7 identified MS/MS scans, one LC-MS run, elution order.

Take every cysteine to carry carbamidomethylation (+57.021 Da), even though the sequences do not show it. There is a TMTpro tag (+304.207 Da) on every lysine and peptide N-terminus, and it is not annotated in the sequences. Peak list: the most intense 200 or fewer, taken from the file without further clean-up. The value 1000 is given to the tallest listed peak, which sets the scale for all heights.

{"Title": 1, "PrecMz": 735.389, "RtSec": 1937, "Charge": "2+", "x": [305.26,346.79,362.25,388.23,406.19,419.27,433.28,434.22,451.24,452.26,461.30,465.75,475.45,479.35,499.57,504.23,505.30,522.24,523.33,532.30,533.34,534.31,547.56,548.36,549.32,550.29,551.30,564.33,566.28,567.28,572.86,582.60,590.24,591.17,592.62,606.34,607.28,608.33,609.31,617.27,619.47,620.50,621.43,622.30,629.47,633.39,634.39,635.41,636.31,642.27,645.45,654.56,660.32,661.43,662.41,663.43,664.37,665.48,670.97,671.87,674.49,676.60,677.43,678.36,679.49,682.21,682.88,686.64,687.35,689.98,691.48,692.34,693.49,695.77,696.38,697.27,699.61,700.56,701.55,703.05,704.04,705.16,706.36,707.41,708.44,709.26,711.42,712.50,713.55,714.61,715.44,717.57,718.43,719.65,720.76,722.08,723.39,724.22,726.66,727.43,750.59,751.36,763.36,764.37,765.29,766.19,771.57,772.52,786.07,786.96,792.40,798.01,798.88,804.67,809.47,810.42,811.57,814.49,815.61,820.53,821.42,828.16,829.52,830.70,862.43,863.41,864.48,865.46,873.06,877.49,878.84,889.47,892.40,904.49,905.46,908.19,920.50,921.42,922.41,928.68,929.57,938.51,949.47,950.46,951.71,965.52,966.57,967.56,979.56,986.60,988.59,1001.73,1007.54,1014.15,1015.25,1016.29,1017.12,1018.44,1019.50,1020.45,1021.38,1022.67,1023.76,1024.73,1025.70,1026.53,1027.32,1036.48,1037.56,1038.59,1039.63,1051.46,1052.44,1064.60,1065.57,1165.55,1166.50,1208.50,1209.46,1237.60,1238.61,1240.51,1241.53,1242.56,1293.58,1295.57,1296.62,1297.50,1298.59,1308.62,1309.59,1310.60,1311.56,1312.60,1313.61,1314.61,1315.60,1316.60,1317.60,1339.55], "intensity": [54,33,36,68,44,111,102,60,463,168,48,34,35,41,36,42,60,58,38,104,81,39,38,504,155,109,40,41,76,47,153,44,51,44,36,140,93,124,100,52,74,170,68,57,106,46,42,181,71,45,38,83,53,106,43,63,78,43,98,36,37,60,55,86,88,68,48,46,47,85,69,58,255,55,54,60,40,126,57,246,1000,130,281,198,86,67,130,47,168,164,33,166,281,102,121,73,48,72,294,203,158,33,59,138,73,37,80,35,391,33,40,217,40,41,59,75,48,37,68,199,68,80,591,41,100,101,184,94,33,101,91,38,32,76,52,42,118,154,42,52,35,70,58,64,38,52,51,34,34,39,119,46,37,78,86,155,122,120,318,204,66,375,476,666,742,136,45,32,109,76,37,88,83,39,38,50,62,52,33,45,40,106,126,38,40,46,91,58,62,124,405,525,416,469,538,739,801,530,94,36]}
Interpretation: NMGVGVSSTASR
How sure: strong, 90%
Fragment assignments: precursor-H2O²⁺ at 726.66 | b4 at 706.36 | y8 at 764.37 | y6 at 608.33 | b8-H2O at 1018.44 | y10 at 920.50 | b1 at 419.27 | b2-H2O at 532.30 | y9 at 863.41 | b6 at 862.43 | y11 at 1051.46 | a4 at 678.36 | y8 isotope at 765.29 | b5 at 763.36 | b7 at 949.47 | b11 at 1295.57 | b8 at 1036.48

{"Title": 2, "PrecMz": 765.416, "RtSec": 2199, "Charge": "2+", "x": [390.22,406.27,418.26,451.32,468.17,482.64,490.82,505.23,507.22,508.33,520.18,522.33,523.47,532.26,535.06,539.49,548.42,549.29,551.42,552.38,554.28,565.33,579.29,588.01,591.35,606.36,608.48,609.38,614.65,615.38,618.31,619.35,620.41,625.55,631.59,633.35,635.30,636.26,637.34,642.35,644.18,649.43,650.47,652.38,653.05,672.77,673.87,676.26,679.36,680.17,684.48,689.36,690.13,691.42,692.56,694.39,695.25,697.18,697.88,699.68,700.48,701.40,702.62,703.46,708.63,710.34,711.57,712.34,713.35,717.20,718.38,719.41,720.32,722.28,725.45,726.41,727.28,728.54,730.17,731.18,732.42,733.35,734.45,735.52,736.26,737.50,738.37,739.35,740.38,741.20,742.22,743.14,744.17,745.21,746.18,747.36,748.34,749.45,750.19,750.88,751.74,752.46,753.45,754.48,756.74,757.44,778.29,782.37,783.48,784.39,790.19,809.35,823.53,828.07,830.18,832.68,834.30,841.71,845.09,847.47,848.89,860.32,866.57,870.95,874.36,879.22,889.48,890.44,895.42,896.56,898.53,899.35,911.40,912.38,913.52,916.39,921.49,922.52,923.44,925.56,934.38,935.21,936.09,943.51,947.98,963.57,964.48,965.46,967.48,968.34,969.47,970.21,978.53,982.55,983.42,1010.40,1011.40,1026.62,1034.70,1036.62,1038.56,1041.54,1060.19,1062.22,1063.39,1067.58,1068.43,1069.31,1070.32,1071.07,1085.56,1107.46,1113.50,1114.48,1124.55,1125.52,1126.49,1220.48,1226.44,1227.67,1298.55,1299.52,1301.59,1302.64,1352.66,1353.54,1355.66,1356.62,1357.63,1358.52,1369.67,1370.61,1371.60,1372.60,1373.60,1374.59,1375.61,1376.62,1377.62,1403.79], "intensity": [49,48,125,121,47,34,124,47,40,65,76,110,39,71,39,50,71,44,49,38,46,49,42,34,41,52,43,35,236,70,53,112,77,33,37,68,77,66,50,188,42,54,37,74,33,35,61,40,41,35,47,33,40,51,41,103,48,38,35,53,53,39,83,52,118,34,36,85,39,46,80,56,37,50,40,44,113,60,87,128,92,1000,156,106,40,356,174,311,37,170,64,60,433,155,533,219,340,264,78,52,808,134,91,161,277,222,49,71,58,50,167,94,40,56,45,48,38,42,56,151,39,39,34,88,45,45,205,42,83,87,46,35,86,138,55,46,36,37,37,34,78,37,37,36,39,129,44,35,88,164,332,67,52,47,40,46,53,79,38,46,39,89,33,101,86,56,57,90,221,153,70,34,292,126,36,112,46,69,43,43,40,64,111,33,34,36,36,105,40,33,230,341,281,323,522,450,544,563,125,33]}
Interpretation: TNVYISSSAGAR
How sure: strong, 90%
Fragment assignments: y8 at 748.34 | precursor-H2O²⁺ at 756.74 | a4 at 754.48 | b3 at 619.35 | y9 at 911.40 | b5 at 895.42 | y7 at 635.30 | b4 at 782.37 | b1 at 406.27 | b6 at 982.55 | a3 at 591.35 | b11 at 1355.66 | y11 at 1124.55

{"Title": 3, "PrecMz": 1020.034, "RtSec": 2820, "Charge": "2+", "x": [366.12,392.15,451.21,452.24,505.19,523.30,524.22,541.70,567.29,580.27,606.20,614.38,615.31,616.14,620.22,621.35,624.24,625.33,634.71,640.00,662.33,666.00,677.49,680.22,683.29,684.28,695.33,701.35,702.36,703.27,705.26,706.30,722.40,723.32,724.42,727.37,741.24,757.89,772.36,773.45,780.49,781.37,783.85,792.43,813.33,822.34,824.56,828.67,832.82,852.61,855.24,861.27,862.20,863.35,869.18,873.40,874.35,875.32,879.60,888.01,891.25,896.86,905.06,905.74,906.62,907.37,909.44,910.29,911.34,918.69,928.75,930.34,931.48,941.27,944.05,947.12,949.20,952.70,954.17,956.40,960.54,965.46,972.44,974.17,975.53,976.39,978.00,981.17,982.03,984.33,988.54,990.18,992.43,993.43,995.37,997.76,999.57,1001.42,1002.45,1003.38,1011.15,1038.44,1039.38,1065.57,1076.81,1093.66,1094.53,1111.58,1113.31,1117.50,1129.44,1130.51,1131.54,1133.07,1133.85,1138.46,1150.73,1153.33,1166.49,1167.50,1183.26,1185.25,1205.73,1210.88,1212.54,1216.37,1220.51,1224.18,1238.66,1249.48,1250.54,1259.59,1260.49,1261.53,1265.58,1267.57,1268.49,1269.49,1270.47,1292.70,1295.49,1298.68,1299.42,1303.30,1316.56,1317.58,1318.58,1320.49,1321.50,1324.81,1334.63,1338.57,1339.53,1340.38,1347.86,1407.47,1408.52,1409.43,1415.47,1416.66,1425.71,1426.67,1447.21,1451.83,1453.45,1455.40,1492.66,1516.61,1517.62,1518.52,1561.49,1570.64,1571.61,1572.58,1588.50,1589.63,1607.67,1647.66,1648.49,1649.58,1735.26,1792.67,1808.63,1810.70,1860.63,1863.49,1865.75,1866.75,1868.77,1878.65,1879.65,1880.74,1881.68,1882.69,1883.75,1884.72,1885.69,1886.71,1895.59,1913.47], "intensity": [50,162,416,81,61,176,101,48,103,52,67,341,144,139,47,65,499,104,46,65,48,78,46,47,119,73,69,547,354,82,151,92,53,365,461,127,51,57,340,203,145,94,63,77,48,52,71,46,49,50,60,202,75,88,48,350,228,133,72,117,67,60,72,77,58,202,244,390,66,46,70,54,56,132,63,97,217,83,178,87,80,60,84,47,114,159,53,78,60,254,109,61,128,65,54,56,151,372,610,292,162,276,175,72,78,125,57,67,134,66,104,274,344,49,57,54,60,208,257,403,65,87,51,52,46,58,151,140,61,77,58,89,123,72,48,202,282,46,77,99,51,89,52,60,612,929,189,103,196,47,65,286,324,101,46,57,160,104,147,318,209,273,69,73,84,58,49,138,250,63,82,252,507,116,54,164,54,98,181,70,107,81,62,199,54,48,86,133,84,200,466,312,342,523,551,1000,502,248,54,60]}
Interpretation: SMTVGEEQTASYK
How sure: very strong, 99%
Fragment assignments: y9 at 1316.56 | y3 at 701.35 | b12-NH3 at 1571.61 | b3 at 624.24 | y1 at 451.21 | y6 at 1001.42 | b4 at 723.32 | y5 at 873.40 | y2 at 614.38 | y4 at 772.36 | b10 at 1338.57 | b7 at 1038.44 | y7 at 1130.51 | b8 at 1166.49 | b12-H2O at 1570.64 | b6 at 909.44 | y5 isotope at 874.35 | b11 at 1425.71 | y4 isotope at 773.45 | b9 at 1267.57 | b10-NH3 at 1321.50 | b2 at 523.30 | b7 isotope at 1039.38 | precursor-H2O²⁺ at 1011.15 | b1 at 392.15 | b11-NH3 at 1408.52 | b4-H2O at 705.26 | y2 isotope at 615.31 | y11 at 1516.61 | y3-H2O at 683.29 | b12-NH3 isotope at 1572.58 | b3 isotope at 625.33 | b11-NH3 isotope at 1409.43 | b10-H2O at 1320.49 | y12 at 1647.66 | y8 at 1259.59 | y1 isotope at 452.24 | b9-H2O at 1249.48 | a4 at 695.33 | b3-H2O at 606.20 | b2-H2O at 505.19 | a8 at 1138.46

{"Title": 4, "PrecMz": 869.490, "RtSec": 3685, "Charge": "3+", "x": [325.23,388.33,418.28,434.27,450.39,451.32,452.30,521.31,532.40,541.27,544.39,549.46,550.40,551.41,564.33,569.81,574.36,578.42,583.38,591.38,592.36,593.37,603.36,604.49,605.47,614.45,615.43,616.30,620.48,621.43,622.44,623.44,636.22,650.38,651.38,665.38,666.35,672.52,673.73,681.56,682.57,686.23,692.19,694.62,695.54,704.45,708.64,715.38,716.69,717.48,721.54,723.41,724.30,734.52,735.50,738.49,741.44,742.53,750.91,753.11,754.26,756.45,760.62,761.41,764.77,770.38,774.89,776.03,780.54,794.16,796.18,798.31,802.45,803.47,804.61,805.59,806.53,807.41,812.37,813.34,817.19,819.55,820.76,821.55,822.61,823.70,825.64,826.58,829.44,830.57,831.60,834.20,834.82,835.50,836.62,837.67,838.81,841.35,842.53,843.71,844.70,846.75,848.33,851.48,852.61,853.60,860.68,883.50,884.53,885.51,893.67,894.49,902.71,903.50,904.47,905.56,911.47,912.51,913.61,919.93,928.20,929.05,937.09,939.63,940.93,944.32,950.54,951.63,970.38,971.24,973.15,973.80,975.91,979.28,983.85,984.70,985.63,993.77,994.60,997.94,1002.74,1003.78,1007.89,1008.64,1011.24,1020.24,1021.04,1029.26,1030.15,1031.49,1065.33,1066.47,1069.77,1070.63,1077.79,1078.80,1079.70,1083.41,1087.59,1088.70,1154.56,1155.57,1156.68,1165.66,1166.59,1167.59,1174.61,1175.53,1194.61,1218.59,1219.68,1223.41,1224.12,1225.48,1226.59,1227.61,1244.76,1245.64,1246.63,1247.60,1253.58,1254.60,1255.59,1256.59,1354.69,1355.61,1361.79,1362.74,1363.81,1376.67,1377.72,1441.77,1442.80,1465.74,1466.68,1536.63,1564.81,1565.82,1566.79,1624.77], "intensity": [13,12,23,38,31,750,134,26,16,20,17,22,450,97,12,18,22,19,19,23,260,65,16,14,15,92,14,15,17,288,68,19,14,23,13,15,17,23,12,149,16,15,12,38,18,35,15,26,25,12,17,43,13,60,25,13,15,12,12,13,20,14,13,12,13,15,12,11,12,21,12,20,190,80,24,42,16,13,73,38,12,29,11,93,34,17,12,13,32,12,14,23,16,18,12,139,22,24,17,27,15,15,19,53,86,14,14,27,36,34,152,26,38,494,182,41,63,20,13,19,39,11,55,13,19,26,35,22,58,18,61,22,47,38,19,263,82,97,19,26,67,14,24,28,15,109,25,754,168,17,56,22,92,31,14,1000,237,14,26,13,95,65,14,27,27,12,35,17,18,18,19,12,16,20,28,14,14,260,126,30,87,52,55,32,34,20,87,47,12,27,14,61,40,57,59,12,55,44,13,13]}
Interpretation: ESAPLTPSSAPVSQESLAVK
How sure: very strong, 99%
Fragment assignments: b19²⁺ at 1078.80 | b18²⁺ at 1029.26 | y1 at 451.32 | b6 at 903.50 | y2 at 550.40 | y3 at 621.43 | b17-H2O²⁺ at 984.70 | b10 at 1245.64 | b3 at 592.36 | b5 at 802.45 | b6 isotope at 904.47 | b15²⁺ at 893.67 | y10²⁺ at 681.56 | y1 isotope at 452.30 | b10 isotope at 1246.63 | b18-H2O²⁺ at 1020.24 | b17²⁺ at 993.77 | y2 isotope at 551.41 | y5 at 821.55 | b10-H2O²⁺ at 614.45 | b19-H2O²⁺ at 1069.77 | y10 at 1361.79 | y14²⁺ at 852.61 | b5 isotope at 803.47 | y3 isotope at 622.44 | b3 isotope at 593.37 | b12 at 1441.77 | y4 at 734.52 | y10 isotope at 1362.74 | b12 isotope at 1442.80 | b9 at 1174.61 | y6 at 950.54 | y5 isotope at 822.61 | y8 at 1165.66 | b2 at 521.31 | b8 at 1087.59 | y4 isotope at 735.50 | y6 isotope at 951.63 | b3-H2O at 574.36 | b9 isotope at 1175.53 | b8 isotope at 1088.70

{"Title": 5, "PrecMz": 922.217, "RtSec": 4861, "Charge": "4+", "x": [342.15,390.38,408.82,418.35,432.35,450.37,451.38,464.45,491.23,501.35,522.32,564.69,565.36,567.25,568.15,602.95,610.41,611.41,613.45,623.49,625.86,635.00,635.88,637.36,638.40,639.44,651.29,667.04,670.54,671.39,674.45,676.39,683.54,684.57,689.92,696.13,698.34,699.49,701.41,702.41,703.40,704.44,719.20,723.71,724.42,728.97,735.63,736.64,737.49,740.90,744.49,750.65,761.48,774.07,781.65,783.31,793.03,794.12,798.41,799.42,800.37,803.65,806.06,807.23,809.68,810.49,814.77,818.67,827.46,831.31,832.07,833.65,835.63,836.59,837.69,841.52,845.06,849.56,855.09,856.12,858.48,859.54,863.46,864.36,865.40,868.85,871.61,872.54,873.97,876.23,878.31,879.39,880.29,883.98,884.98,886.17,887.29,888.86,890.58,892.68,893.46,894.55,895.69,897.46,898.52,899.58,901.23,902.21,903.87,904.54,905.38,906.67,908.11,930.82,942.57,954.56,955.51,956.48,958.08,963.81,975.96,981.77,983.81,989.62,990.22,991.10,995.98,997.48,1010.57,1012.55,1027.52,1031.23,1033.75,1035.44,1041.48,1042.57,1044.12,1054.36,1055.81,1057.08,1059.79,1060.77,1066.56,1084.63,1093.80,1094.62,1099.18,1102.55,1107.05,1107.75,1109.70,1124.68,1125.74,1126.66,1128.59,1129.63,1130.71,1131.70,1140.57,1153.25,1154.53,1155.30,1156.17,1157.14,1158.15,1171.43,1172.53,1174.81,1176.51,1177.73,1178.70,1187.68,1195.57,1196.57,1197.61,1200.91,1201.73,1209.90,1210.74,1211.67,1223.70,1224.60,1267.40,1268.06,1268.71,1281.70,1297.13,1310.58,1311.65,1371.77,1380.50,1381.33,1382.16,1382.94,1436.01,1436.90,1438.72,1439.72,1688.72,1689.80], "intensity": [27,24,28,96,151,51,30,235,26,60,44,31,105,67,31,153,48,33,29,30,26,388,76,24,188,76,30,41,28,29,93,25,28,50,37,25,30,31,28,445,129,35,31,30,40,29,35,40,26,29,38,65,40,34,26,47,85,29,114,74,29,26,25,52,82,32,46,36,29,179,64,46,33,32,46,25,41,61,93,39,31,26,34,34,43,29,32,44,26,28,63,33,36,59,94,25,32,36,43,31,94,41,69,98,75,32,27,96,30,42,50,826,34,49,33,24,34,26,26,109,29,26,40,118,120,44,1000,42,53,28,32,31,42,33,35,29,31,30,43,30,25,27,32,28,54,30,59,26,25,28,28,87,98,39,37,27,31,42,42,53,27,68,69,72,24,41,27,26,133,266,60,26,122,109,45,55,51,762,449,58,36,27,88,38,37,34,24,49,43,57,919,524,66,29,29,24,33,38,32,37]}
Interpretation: LM(ox)HPQPEDPAKESYQDANLVFEEFAR
How sure: very strong, 99%
Fragment assignments: y23³⁺ at 995.98 | y21²⁺ at 1380.50 | y18²⁺ at 1209.90 | b3 at 702.41 | b8²⁺ at 635.00 | b5²⁺ at 464.45 | b16³⁺ at 831.31 | b3 isotope at 703.40 | y10 at 1195.57 | y6 at 798.41 | y10 isotope at 1196.57 | b2 at 565.36 | y16²⁺ at 1125.74 | y7 at 897.46 | b1 at 418.35 | a3 at 674.45 | b17³⁺ at 855.09 | y19²⁺ at 1267.40 | y9 or b14²⁺ at 1124.68 | y8 at 1010.57 | y11 at 1310.58 | y4 at 522.32 | y11 isotope at 1311.65 | y14 isotope at 1689.80 | b8 at 1268.71 | y12 at 1438.72 | y14 at 1688.72 | y5 at 651.29

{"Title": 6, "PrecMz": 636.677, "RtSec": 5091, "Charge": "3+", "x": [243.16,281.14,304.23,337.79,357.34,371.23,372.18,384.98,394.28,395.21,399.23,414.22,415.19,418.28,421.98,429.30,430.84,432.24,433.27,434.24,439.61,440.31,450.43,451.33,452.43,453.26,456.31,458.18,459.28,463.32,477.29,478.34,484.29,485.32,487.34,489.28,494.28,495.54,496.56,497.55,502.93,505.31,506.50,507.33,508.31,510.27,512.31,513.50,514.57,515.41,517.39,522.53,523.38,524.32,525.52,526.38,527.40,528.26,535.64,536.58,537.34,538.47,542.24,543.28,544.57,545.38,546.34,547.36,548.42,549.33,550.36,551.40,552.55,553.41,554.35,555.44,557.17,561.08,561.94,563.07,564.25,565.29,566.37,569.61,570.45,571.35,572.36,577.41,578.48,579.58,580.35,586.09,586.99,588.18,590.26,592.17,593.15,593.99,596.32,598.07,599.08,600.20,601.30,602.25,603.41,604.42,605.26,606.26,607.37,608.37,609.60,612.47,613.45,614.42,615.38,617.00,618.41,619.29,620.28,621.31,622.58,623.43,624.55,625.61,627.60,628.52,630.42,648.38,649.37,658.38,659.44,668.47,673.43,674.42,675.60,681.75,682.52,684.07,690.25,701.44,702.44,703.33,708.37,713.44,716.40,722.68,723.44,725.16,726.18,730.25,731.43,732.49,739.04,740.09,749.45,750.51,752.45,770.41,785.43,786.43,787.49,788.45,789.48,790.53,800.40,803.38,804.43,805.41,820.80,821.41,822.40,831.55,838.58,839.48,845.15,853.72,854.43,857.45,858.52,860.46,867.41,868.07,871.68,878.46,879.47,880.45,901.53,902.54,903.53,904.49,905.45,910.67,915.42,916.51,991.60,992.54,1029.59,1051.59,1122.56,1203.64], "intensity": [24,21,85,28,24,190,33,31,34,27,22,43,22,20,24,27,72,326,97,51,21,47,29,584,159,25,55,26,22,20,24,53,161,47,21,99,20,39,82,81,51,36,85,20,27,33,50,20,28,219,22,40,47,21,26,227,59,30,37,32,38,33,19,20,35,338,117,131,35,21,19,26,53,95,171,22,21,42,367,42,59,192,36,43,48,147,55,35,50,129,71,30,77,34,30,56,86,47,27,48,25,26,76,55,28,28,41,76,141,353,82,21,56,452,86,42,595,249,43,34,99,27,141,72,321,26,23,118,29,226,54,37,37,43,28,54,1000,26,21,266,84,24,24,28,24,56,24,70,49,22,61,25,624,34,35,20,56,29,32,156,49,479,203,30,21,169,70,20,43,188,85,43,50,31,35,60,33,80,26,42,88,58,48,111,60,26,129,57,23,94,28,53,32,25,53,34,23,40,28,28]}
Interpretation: QLQDDFAQLLQER
How sure: strong, 90%
Fragment assignments: b9²⁺ at 682.52 | b10²⁺ at 739.04 | b7²⁺ at 561.94 | y4 at 545.38 | y3 at 432.24 | b6²⁺ at 526.38 | y5 at 658.38 | y6 at 786.43 | b5 at 904.49 | b12²⁺ at 867.41 | y2 at 304.23 | y7 at 857.45 | y5 isotope at 659.44 | y6 isotope at 787.49 | b3 at 674.42 | b6 at 1051.59 | b5 isotope at 905.45 | b7 at 1122.56 | y7 isotope at 858.52

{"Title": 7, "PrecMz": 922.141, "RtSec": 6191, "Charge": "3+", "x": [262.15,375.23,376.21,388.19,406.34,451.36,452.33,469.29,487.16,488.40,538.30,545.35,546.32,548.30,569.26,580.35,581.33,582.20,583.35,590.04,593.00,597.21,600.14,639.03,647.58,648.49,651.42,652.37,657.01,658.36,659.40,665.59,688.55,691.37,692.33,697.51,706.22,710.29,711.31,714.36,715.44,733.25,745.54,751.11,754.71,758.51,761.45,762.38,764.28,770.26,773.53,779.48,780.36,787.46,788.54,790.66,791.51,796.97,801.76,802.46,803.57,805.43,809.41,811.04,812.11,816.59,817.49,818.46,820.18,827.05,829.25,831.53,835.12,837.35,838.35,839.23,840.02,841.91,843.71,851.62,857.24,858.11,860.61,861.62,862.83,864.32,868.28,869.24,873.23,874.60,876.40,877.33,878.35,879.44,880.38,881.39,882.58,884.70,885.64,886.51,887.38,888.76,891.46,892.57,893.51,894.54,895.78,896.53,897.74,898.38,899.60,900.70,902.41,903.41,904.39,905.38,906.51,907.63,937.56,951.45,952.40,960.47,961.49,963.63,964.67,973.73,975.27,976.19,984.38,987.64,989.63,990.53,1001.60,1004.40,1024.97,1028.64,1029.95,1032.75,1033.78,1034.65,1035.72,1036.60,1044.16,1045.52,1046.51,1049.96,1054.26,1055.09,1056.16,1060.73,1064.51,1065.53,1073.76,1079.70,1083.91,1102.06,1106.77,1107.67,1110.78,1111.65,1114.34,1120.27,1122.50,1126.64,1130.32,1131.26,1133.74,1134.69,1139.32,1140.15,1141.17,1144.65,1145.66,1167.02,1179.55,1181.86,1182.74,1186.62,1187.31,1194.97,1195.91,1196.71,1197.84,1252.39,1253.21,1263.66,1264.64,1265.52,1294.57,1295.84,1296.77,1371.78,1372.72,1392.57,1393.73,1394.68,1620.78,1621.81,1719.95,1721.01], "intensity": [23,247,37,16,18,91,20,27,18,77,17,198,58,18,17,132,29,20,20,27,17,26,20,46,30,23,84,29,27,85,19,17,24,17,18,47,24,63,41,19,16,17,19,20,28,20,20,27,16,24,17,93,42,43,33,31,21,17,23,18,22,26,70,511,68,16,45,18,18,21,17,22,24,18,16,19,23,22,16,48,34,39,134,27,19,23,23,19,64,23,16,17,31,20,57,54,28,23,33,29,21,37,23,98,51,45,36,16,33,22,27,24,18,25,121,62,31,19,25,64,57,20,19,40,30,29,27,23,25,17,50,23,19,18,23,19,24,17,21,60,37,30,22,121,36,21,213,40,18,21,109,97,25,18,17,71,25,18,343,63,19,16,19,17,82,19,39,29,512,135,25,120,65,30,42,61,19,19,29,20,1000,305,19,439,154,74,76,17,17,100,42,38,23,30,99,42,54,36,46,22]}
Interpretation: TYTM(ox)GTGFDVNIVEEELGIISR
How sure: strong, 90%
Fragment assignments: b19²⁺ at 1195.91 | b18²⁺ at 1139.32 | b12²⁺ at 811.04 | b20²⁺ at 1252.39 | b17²⁺ at 1110.78 | y3 at 375.23 | b16²⁺ at 1054.26 | y5 at 545.35 | b13²⁺ at 860.61 | y9 at 1045.52 | y10 at 1144.65 | b21²⁺ at 1295.84 | b10 at 1393.73 | y6 at 658.36 | b18-H2O²⁺ at 1130.32 | y4 at 488.40 | y10 isotope at 1145.66 | y5 isotope at 546.32 | b12 at 1620.78 | b13 at 1719.95 | b4 at 817.49 | y7 at 787.46 | b10 isotope at 1394.68 | b8 at 1179.55 | y12 at 1371.78 | y3 isotope at 376.21 | y9 isotope at 1046.51 | b12 isotope at 1621.81 | y12 isotope at 1372.72 | y2 at 262.15 | b13 isotope at 1721.01 | y6 isotope at 659.40 | b4 isotope at 818.46

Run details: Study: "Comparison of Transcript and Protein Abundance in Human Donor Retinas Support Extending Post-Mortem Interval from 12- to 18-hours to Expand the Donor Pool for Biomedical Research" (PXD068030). organism=Homo sapiens. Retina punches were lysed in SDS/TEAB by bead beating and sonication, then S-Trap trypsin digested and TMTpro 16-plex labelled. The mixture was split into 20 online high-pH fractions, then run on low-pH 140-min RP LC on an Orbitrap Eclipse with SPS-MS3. Sample details: material: retina (macular punch inferior to fovea); mixed in multiplex: post-mortem interval 12 h and 18 h, 7 donors; fraction: high pH fraction 23% acetonitrile. The proteins were cleaved with trypsin. The peptide ions were fragmented by CID; the mass spectrometer was Orbitrap Eclipse. Expect fragment mass errors of up to 0.5 m/z.